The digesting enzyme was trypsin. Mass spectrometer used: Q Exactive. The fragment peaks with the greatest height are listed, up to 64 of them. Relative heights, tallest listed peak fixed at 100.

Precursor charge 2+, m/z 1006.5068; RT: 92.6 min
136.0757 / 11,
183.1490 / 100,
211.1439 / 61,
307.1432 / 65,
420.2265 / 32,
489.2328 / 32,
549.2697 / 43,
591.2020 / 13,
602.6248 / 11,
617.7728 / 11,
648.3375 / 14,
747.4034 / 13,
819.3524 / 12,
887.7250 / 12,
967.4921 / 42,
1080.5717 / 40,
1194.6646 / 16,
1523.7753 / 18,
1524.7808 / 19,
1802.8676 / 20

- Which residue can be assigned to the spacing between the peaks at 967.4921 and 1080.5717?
  The step is 113.0796; leucine or isoleucine (L/I) has residue mass 113.0841 and matches it.

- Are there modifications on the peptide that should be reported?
  Yes, report carbamidomethylation on C17.

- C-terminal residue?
  Lysine, i.e. K.

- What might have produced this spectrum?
  PIYDGGSEILGYVVEIC[Carbamidomethyl]K (prob. 0.99)

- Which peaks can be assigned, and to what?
  136.0757: immonium Y | 183.1490: a2 | 211.1439: b2 | 307.1432: y2 | 420.2265: y3 | 489.2328: b4 | 549.2697: y4 | 648.3375: y5 | 747.4034: y6 | 819.3524: b8 | 967.4921: y8 | 1080.5717: y9 | 1523.7753: y14 | 1524.7808: y14+i

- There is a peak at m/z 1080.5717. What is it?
  mz=1080.5717; ion=y9; description=the last 9 residues (LGYVVEICK), charge 1+

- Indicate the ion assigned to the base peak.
  Ion a2 is the peak at m/z 183.1490: the first 2 residues (PI), charge 1+, minus CO.

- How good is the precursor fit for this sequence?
  Against the calculated m/z of 1006.5059, the error is +0.9 ppm.